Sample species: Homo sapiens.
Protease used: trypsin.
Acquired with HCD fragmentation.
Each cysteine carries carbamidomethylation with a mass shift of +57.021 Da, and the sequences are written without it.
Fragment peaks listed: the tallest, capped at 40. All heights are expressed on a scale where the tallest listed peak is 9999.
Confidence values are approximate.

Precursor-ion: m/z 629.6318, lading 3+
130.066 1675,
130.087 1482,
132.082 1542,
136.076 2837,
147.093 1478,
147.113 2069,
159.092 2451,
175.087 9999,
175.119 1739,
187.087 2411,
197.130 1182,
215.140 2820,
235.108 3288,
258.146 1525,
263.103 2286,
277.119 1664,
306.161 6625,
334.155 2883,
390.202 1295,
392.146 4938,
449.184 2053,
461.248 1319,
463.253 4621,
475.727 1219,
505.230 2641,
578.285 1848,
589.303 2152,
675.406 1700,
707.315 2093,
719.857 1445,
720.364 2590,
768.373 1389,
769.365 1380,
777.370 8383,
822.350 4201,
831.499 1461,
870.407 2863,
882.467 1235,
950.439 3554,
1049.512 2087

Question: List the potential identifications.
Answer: FWDFELVKDEN[+0.9840]STQK (very likely)

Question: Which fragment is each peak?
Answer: 130.087 is y1-17, 147.113 is y1, 159.092 is immonium W, 235.108 is internal DF-28, 258.146 is y2-17, 263.103 is internal DF, 277.119 is internal FE, 306.161 is a2, 334.155 is b2, 390.202 is internal FEL, 392.146 is internal DFE, 449.184 is b3, 463.253 is y4, 475.727 is y8^2, 505.230 is internal DFEL, 578.285 is y5, 707.315 is y6, 719.857 is y12^2, 768.373 is y13-18^2, 777.370 is y13^2, 822.350 is y7, 870.407 is y14^2, 950.439 is y8, 1049.512 is y9